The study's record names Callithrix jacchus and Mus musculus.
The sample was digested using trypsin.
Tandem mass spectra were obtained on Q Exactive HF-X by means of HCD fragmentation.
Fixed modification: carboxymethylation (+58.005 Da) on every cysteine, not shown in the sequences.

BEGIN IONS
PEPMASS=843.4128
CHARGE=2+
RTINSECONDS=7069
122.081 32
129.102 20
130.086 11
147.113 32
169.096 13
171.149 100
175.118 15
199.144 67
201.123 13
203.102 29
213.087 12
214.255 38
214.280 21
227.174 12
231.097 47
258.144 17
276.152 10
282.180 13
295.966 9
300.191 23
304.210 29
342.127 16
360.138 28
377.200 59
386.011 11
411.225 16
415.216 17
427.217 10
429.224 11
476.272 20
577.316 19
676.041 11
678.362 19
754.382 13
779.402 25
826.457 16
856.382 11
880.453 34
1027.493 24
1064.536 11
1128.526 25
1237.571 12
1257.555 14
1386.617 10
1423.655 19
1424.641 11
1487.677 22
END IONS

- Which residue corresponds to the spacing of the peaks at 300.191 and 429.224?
  A difference of 129.033 is observed; it matches glutamate (E), residue mass 129.043.

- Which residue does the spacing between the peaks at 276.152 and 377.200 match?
  Gap: 101.048 | Match: threonine (T) | Residue mass: 101.048

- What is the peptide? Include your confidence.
    VVTEETM[+15.9949]TTTTVTEK 99%

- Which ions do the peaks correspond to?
  129.102,y1-H2O
130.086,y1-NH3
147.113,y1
171.149,a2
199.144,b2
201.123,internal-VT
203.102,internal-TT
213.087,internal-TE-H2O
231.097,internal-TE
258.144,y2-H2O
276.152,y2
282.180,b3-H2O
300.191,b3
342.127,internal-TEE-H2O
360.138,internal-TEE
377.200,y3
411.225,b4-H2O
429.224,b4
476.272,y4
577.316,y5
678.362,y6
779.402,y7
880.453,y8
1027.493,y9
1064.536,y10-CH4SO
1128.526,y10
1257.555,y11
1386.617,y12
1487.677,y13

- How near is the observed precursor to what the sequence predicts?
  The theoretical m/z is 843.4111, which gives an error of +2.0 ppm.